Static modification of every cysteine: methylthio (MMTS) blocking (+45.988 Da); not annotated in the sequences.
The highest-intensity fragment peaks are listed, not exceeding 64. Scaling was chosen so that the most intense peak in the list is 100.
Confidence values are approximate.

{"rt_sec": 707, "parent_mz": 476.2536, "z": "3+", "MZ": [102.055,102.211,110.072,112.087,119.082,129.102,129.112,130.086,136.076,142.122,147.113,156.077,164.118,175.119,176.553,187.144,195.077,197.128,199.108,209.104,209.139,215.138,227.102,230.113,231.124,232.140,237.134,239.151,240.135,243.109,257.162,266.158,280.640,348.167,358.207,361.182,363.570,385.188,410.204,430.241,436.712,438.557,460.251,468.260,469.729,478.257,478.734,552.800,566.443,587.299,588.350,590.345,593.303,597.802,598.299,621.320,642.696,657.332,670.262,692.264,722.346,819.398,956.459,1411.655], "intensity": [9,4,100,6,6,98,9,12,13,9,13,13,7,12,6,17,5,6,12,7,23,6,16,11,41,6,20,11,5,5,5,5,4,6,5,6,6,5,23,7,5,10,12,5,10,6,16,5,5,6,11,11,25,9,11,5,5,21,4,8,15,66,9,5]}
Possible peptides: {"LTQKHPEYTGPR": 0.99}
Molecular formula: C63H99N19O19 | Theoretical neutral mass: 1425.7365 Da | Intensity explained: 52% | Backbone bonds with an ion: 8 of 11 | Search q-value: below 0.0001 | Source protein: Calponin (LOC103513027, A0A1S3D7F8) | Location: 109-120 | Residues whose order the peaks leave open: Q3-K4, T9-P11
Assignments:
y1 175.119
y4 430.241
y5 593.303
y6 722.346
y7 819.398
y7^2+ 410.204
y8 956.459
y8^2+ 478.734
y11^2+ 657.332
y11^3+ 438.557
b2 215.138
y8-18^2+ 469.729
y10-18^2+ 597.802
y10-17^2+ 598.299
b2-18 197.128
b5-18 590.345
a2 187.144
internal PE-28 199.108
internal PE 227.102
internal TQ 230.113
internal QK 257.162
internal TQK 358.207
imm(E) 102.055
imm(H) 110.072
imm(R-17) 112.087
imm(Y) 136.076

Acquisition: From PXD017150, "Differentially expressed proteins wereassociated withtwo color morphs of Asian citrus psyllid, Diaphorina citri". The sample was sourced from Diaphorina citri. The study compares protein profiles of blue and non-blue (gray and yellow) color morphs of the Asian citrus psyllid, which differ in flight capacity and in how efficiently they transmit the Huanglongbing-associated bacterium. It also asks how infection with that bacterium changes the abundance of immunity-related proteins in each morph. The peptides result from digestion with trypsin. Acquired on Q Exactive.